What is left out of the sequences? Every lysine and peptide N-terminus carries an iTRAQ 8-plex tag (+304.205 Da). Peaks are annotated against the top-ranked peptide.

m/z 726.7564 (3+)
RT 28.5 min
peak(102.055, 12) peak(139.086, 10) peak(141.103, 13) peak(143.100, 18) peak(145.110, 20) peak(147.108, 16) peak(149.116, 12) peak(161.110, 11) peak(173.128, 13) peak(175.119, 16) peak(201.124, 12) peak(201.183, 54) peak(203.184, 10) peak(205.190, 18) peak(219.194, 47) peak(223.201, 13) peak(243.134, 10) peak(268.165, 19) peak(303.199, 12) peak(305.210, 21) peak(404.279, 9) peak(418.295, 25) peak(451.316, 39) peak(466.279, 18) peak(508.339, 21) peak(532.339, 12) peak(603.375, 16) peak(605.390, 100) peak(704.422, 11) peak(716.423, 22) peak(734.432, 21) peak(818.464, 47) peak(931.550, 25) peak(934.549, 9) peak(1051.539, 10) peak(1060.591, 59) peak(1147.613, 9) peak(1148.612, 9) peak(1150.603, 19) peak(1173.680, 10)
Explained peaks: 102.055 -> imm(E) | 173.128 -> internal TV-CO | 201.124 -> internal TV | 243.134 -> internal IE | 303.199 -> y3²⁺ | 305.210 -> intact tag | 418.295 -> b1 | 451.316 -> y1 | 508.339 -> y2 | 532.339 -> b2 | 603.375 -> b3 | 605.390 -> y3 | 704.422 -> b4 | 716.423 -> y4-H2O | 734.432 -> y4 | 818.464 -> b5 | 931.550 -> b6 | 934.549 -> y6 | 1060.591 -> b7 | 1173.680 -> b8
Best hit: LNATNIELATVEPGK
Posterior probability: 0.99
PTMs: only the fixed ones
Chemical formula: C82[13C]14H164N24[15N]2O30
Theoretical neutral mass: 2177.2517 Da
Explained intensity: 59%
Taxon: Acanthochromis polyacanthus

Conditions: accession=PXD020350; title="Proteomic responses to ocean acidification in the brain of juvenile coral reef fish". The sample was sourced from Acanthochromis polyacanthus. Whole brain proteins from AllPrep flow-through, acetone precipitated, urea lysis, trypsin digestion, Sep-Pak desalting, iTRAQ 8-plex labelling of pooled samples, SCX fractionation into 15 fractions, nanoLC-MS/MS on Q Exactive HF, positive mode, top-10 HCD, three technical replicates. Experimental condition: material: whole brain; time: juvenile, 5 weeks old; extract: protein, tryptic peptides, SCX fractionated; mixed channels: control and elevated CO2 (short-term, long-term, inter-generational) for sensitive and tolerant parental phenotypes. The protease here was trypsin. Mass spectrometer used: Q Exactive HF.